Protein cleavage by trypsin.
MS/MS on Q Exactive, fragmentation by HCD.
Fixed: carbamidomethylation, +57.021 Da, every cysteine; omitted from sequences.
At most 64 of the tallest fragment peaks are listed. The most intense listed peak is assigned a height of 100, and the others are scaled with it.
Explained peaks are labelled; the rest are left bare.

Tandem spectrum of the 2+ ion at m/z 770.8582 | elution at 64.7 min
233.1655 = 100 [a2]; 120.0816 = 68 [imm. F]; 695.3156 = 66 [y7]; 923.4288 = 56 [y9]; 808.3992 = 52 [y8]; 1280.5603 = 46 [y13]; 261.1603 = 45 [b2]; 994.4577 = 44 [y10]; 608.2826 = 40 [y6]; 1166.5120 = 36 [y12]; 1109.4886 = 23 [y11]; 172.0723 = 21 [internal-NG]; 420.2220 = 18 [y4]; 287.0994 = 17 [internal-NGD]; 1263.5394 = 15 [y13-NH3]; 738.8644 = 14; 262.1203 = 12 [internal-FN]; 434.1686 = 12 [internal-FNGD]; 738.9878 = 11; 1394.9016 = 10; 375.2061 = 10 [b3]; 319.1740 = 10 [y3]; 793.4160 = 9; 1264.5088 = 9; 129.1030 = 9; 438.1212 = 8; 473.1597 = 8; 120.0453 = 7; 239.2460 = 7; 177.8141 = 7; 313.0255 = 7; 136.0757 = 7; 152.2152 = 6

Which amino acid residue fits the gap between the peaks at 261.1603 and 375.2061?
The two peaks differ by 114.0458; this matches asparagine (N), residue mass 114.0429.

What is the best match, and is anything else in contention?
1. IFNGDADLSGMTGSR, probability 99%

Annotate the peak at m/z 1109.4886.
The ion y11 accounts for m/z 1109.4886: the last 11 residues (DADLSGMTGSR), charge 1+.

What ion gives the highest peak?
mz=233.1655; ion=a2; description=the first 2 residues (IF), charge 1+, minus CO

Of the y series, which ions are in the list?
y3, y4, y6, y7, y8, y9, y10, y11, y12 and y13.